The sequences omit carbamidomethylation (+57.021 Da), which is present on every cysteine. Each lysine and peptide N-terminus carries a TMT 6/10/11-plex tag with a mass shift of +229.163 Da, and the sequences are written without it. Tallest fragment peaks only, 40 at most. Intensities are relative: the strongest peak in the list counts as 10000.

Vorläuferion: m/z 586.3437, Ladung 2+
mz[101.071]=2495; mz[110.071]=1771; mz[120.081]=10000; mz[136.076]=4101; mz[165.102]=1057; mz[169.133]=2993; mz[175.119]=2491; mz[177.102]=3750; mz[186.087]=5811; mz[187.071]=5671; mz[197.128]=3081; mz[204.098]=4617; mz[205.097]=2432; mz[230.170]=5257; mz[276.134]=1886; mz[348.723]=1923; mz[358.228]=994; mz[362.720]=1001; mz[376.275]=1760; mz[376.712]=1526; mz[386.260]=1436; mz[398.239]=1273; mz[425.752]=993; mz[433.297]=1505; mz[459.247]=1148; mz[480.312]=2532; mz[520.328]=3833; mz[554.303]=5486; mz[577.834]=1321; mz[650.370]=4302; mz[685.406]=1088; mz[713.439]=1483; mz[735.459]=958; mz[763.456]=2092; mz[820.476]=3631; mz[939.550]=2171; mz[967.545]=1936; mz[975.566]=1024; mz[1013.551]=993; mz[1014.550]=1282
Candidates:
- QILEHFR, very likely, 95%
PTMs: only the fixed ones; Elemental formula: C51[13C]4H87N14[15N]O13; Precursor mass error: +1.4 ppm; Explained intensity: 27%; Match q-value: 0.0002
Peaks accounted for: 101.071 imm(Q); 110.071 imm(H); 120.081 imm(F); 175.119 y1+; 230.170 tag ion; 358.228 b1+; 425.752 b5++; 459.247 y3+; 577.834 parent-NH3++; 713.439 b4+

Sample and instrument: Sample species: Oceanidesulfovibrio marinus. Experimental condition: run type: fraction series; strain: CS1; material: cells. The protease here was trypsin. Instrument = Q Exactive Plus; fragmentation = HCD.